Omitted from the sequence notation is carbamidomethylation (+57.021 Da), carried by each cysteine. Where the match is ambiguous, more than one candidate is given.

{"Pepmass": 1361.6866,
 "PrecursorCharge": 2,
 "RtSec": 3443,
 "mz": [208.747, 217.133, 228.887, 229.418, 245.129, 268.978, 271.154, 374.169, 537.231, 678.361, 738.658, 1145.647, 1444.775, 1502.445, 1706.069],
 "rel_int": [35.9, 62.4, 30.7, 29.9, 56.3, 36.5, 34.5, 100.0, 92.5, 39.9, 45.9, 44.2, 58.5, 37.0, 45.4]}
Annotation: {"y14": 1444.775, "b2": 245.129, "b3": 374.169, "b4": 537.231, "a2": 217.133}
Possible peptides:
#1 [+26.0157]-AFEYVNQTDIASLEAGVIEISEGLK [35%]
Measured neutral mass: 2721.359 Da

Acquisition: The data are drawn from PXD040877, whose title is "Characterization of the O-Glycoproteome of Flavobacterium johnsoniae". Organism(s): Flavobacterium johnsoniae UW101. Conditions of this sample: strain: UW101; material: soluble fraction; extract: SDS-PAGE gel bands, trypsin digest. Enzyme used for proteolysis: trypsin. The instrument used was Orbitrap Fusion Lumos.